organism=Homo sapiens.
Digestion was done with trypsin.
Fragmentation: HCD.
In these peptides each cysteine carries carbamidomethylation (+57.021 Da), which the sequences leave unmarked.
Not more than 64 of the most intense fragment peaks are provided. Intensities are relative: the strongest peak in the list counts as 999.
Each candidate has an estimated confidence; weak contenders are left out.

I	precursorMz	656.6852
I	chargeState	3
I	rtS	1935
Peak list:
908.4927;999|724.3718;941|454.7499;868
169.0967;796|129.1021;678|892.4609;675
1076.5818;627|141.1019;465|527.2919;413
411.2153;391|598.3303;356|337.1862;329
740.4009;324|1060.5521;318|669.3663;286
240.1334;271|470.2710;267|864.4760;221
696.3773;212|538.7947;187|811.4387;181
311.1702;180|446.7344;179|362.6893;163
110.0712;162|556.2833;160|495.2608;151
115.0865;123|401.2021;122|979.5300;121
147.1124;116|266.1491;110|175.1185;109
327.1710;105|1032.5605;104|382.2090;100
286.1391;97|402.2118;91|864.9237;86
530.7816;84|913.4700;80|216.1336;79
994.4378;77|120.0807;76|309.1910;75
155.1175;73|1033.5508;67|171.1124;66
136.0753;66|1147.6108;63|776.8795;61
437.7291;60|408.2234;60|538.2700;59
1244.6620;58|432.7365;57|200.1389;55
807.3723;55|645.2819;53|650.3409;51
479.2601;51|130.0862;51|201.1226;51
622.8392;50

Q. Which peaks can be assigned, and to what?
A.
  175.1185 y1 +R
  470.2710 y4 +PPT
  527.2919 y5 +G
  598.3303 y6 +A
  669.3663 y7 +A
  740.4009 y8 +A
  811.4387 y9 +A
  908.4927 y10 +P
  454.7499 y10^2+
  979.5300 y11 +A
  1076.5818 y12 +P
  538.7947 y12^2+
  1147.6108 y13 +A
  1244.6620 y14 +P
  622.8392 y14^2+
  556.2833 b5
  327.1710 b6^2+ +P
  724.3718 b7 +A
  362.6893 b7^2+
  411.2153 b8^2+ +P
  892.4609 b9 +A
  446.7344 b9^2+
  495.2608 b10^2+ +P
  1060.5521 b11 +A
  530.7816 b11^2+
  650.3409 b14^2+ +PAA
  538.2700 b5-H2O
  402.2118 b8-H2O^2+
  437.7291 b9-H2O^2+
  696.3773 a7
  1032.5605 a11
  141.1019 int PA-CO
  169.0967 int PA
  240.1334 int APA
  266.1491 int PAP
  311.1702 int APAA
  337.1862 int PAPA
  382.2090 int PAAAA
  408.2234 int PAPAA
  479.2601 int PAPAAA

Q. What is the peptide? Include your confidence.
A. QRSPSPAPAPAPAAAAGPPTR
Estimated probability: 0.99
Alternative assignments: none

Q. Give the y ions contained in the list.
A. y1, y4, y5, y6, y7, y8, y9, y10, y11, y12, y13 and y14.

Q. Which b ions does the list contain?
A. b5, b6, b7, b8, b9, b10, b11 and b14.